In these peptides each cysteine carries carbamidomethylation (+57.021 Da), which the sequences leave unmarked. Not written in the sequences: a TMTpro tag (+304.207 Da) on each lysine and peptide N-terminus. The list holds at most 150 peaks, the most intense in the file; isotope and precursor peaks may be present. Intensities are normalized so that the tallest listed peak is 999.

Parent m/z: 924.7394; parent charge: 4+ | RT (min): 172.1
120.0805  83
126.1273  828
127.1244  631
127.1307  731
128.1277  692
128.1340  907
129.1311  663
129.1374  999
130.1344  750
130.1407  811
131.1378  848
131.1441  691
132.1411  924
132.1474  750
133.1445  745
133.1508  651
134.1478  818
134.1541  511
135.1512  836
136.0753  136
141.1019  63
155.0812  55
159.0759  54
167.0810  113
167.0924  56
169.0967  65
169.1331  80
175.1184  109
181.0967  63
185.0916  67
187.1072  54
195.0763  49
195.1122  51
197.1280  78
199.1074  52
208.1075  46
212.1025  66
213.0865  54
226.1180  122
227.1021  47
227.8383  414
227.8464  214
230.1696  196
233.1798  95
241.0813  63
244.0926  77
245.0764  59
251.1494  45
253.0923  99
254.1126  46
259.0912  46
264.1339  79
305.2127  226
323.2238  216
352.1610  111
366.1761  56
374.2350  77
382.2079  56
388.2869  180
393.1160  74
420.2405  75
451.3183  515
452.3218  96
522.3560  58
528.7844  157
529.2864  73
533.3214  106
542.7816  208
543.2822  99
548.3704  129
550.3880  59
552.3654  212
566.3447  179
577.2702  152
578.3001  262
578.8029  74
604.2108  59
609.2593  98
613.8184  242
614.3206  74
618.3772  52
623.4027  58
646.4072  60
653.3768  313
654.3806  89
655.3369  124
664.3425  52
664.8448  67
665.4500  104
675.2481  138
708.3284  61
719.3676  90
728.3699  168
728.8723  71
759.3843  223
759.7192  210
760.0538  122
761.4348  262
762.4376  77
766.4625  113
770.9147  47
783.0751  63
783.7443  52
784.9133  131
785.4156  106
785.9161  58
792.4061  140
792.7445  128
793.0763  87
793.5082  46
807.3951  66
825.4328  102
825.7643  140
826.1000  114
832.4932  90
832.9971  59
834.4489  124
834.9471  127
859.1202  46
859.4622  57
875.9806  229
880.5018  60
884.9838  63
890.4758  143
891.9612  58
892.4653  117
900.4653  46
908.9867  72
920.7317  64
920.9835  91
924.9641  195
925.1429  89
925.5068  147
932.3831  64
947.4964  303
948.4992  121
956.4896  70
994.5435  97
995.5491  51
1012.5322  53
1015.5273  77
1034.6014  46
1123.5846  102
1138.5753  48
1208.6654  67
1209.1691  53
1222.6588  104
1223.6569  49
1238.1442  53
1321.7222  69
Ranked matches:
  DLIDEGHAATQLVN(deam)QLHDVVVENNLSDK | 95%
Modified residues: deamidation on N14 | Error: -0.4 ppm | Share of listed intensity explained: 76% | Cleavages seen: 25 of 27 | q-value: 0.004
Annotation: tag reporter at 126.1273, tag reporter at 127.1244, tag reporter at 127.1307, tag reporter at 128.1277, tag reporter at 128.1340, tag reporter at 129.1311, tag reporter at 129.1374, tag reporter at 130.1344, tag reporter at 130.1407, tag reporter at 131.1378, tag reporter at 131.1441, tag reporter at 132.1411, tag reporter at 132.1474, tag reporter at 133.1445, tag reporter at 133.1508, tag reporter at 134.1478, tag reporter at 134.1541, tag reporter at 135.1512, N(deam)Q internal at 244.0926, DE internal at 245.0764, LH internal at 251.1494, HD internal at 253.0923, tag ion at 305.2127, HDV internal at 352.1610, LHD internal at 366.1761, b1 at 420.2405, y1 at 451.3183, y1 iso1 at 452.3218, b2 at 533.3214, b7++ at 542.7816, b7++ iso1 at 543.2822, y2 at 566.3447, b8++ at 578.3001, b8++ iso1 at 578.8029, b9++ at 613.8184, b9++ iso1 at 614.3206, b3 at 646.4072, y3 at 653.3768, y3 iso1 at 654.3806, b10-H2O++ at 655.3369, b10++ at 664.3425, b10++ iso1 at 664.8448, b11-H2O++ at 719.3676, b11++ at 728.3699, b11++ iso1 at 728.8723, b18+++ at 759.3843, b18+++ iso1 at 759.7192, b18+++ iso2 at 760.0538, b4 at 761.4348, b4 iso1 at 762.4376, y4 at 766.4625, b12++ at 784.9133, b12++ iso1 at 785.4156, b12++ iso2 at 785.9161, b19+++ at 792.4061, b19+++ iso1 at 792.7445, b19+++ iso2 at 793.0763, b20+++ at 825.4328, b20+++ iso1 at 825.7643, b20+++ iso2 at 826.1000, b13++ at 834.4489, b13++ iso1 at 834.9471, y5 at 880.5018, b5 at 890.4758, b14++ at 891.9612, b14++ iso1 at 892.4653, b6 at 947.4964, b6 iso1 at 948.4992, y6 at 994.5435, y6 iso1 at 995.5491, b16++ at 1012.5322, y7 at 1123.5846, b18++ at 1138.5753, y8 at 1222.6588, y8 iso1 at 1223.6569, y9 at 1321.7222

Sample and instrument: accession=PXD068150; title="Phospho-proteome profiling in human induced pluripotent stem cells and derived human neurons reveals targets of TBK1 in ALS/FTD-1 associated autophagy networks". Origin (species): Homo sapiens. Recorded for this sample: method: TMTpro 18-plex, Orbitrap HCD MS2. Proteins were proteolysed with trypsin. Which fragmentation method? HCD.